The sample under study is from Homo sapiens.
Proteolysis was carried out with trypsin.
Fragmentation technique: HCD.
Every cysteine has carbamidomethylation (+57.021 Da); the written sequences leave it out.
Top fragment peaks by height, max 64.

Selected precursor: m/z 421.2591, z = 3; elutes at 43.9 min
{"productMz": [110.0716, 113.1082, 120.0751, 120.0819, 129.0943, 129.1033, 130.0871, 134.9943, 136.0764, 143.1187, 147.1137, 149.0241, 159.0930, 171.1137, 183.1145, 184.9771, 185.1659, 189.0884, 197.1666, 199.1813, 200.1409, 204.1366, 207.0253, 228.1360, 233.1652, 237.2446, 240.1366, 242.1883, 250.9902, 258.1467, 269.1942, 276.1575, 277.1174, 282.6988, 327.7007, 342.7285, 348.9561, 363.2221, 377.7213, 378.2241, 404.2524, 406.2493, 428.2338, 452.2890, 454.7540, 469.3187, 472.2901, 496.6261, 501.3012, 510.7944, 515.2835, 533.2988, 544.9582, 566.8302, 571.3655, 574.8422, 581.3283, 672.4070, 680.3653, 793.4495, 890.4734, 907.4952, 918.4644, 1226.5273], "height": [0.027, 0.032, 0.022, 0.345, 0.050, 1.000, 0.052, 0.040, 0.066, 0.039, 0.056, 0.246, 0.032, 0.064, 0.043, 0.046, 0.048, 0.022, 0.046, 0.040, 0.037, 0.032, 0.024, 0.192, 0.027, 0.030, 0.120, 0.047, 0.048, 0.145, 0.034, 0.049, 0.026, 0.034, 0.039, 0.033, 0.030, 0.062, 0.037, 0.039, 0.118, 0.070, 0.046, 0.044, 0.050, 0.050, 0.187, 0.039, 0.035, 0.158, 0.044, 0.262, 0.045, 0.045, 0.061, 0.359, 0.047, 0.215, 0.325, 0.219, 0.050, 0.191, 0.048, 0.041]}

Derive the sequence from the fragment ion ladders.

Converting the precursor at m/z 421.2591 (3+) to neutral mass gives 1260.755 Da.

y series, read from the C-terminus, beginning at water plus a proton (19.018):
y1 147.1137: +128.0959 = K
y2 276.1575: +129.0438 = E
y3 404.2524: +128.0949 = K
y4 533.2988: +129.0464 = E
y5 680.3653: +147.0665 = F
y6 793.4495: +113.0842 = L/I
y7 907.4952: +114.0457 = N
Between the last y ion and the whole peptide (MH+): 354.27 = a gap that this step does not resolve

b fragments, read from the N-terminus, starting with one proton (1.007):
b2 242.1883: +241.1810 = a gap consistent with K + L/I
b4 469.3187: +227.1304 = a gap consistent with A + R, or L/I + N, or Q + V

b 242.1883 plus y 907.4952 differs from the neutral mass plus two protons by 113.09 = L/I

Result: [gap 241.1810]LNLFEKEK, incomplete where a mass is shown. I and L are not distinguished.

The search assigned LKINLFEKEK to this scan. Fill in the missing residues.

LK accounts for the 241.1810 gap (calc. 241.179).
Peptide mass: 1260.744 Da (calculated).

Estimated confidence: very high
Peak labels: y1 (147.1137), y2 (276.1575), y3 (404.2524), y4 (533.2988), y5 (680.3653), y6 (793.4495), y7 (907.4952), y8++ (510.7944), y9++ (574.8422), b2 (242.1883), b4 (469.3187), y1-H2O (129.1033), y1-NH3 (130.0871), y2-H2O (258.1467), y4-H2O (515.2835), y7-NH3 (890.4734), b4-NH3 (452.2890), b5-H2O++ (282.6988), internal IN-CO (200.1409), internal IN (228.1360), immonium F (120.0819)